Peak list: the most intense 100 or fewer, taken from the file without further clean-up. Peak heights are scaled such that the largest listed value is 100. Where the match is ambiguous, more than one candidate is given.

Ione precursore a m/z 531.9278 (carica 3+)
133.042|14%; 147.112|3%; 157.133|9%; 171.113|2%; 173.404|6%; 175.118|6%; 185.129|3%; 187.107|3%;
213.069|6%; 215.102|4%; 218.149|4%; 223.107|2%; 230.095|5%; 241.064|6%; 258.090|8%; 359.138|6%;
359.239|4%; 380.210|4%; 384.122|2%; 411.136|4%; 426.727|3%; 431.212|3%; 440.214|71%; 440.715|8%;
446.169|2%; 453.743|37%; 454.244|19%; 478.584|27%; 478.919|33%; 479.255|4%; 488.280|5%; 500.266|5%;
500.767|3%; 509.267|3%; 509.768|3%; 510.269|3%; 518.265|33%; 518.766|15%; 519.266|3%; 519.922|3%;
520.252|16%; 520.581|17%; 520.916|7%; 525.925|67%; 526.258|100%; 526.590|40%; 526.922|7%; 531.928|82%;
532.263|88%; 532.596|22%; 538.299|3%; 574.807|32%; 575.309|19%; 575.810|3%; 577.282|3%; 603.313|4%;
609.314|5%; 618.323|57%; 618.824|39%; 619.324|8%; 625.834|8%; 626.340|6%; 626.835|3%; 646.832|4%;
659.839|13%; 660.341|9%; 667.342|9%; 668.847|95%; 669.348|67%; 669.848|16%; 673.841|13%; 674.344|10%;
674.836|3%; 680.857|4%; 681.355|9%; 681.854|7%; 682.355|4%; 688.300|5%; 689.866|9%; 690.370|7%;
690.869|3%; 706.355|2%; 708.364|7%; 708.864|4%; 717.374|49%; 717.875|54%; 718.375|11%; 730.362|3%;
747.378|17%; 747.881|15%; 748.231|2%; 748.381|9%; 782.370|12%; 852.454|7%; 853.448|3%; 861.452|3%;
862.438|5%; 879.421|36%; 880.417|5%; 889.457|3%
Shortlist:
1) C(+57.02)PTSIEFRDELAR (0.99)
Mods: carbamidomethylation on C1; Calculated mass: 1592.7617 Da; Precursor mass error: -0.1 ppm; Protein match: Long-chain-fatty-acid--CoA ligase (FEAC_01680, A0A0D8FYC7); Position in protein: 479-491; Species: Ferrimicrobium acidiphilum; Residues whose order the peaks leave open: L11-A12
Ions assigned: a1 133.042, int(LA-CO) 157.133, y1 175.118, int(LA) 185.129, a2 230.095, b2 258.090, b3 359.138, y3 359.239, y6++ 380.210, int(TSIE) 431.212, b4 446.169, y7++ 453.743, y7++ isotope 454.244, y12+++ 478.584, y12+++ isotope 478.919, y12+++ 2nd isotope 479.255, y4 488.280, y8++ 518.265, y8++ isotope 518.766, y8++ 2nd isotope 519.266, p-H2O+++ 525.925, p-NH3+++ 526.258, p-NH3+++ isotope 526.590, p-NH3+++ 2nd isotope 526.922, p+++ 531.928, p+++ isotope 532.263, p+++ 2nd isotope 532.596, y9++ 574.807, y9++ isotope 575.309, y9++ 2nd isotope 575.810, y5 603.313, y10-H2O++ 609.314, y10++ 618.323, y10++ isotope 618.824, y10++ 2nd isotope 619.324, y11-H2O++ 659.839, y11-H2O++ isotope 660.341, y11++ 668.847, y11++ isotope 669.348, y11++ 2nd isotope 669.848, b6 688.300, y12-H2O++ 708.364, y12-H2O++ isotope 708.864, y12++ 717.374, y12++ isotope 717.875, y12++ 2nd isotope 718.375, y7-NH3 889.457

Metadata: Sampled organism(s): Ferrimicrobium acidiphilum DSM 19497. Conditions of this sample: strain: DSM 19497; material: cells. Digested with trypsin. The peptide ions were fragmented by HCD; the mass spectrometer was Orbitrap Fusion.